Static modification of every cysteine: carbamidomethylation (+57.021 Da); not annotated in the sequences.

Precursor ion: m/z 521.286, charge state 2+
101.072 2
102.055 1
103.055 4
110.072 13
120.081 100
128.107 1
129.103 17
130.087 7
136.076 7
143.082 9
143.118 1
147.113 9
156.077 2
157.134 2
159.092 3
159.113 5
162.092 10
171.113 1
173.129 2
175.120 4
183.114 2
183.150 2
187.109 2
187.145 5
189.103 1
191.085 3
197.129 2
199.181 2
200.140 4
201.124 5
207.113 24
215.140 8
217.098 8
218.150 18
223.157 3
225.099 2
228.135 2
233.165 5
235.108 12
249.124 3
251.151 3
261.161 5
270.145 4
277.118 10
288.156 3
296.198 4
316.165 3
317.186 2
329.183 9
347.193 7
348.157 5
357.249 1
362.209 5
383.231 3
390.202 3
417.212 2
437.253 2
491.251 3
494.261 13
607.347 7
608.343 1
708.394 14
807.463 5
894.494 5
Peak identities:
| m/z | ion |
|---|---|
| 147.113 | y1 |
| 218.150 | y2 |
| 347.193 | y3 |
| 494.261 | y4 |
| 607.347 | y5 |
| 708.394 | y6 |
| 807.463 | y7 |
| 894.494 | y8 |
| 235.108 | b2 |
| 129.103 | y1-H2O |
| 130.087 | y1-NH3 |
| 200.140 | y2-H2O |
| 201.124 | y2-NH3 |
| 329.183 | y3-H2O |
| 217.098 | b2-H2O |
| 316.165 | b3-H2O |
| 417.212 | b4-H2O |
| 207.113 | a2 |
| 159.113 | int(SV-CO) |
| 187.109 | int(SV) |
| 187.145 | int(TL-CO) |
| 197.129 | int(TL-H2O) |
| 215.140 | int(TL) |
| 233.165 | int(LF-CO) |
| 249.124 | int(FE-CO) |
| 261.161 | int(LF) |
| 270.145 | int(SVT-H2O) |
| 277.118 | int(FE) |
| 288.156 | int(SVT) |
| 348.157 | int(FEA) |
| 362.209 | int(TLF) |
| 390.202 | int(LFE) |
| 491.251 | int(TLFE) |
| 102.055 | immonium E |
| 120.081 | immonium F |
Top candidate: FSVTLFEAK
How sure: 99%
Close rivals: none close
Matched intensity: 78% | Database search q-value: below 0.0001

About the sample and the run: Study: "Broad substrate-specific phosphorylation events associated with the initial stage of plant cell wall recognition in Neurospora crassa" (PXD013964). The sample analysed here came from Neurospora crassa. Sample details: strain: FGSC 2489; genotype: wild type; medium: Vogel's salts, pre-grown on 2% sucrose; treatment: D-galacturonic acid + L-rhamnose; dose: 1 mM each; time: 2 minute. Protease used: trypsin. Acquisition was done on Q Exactive.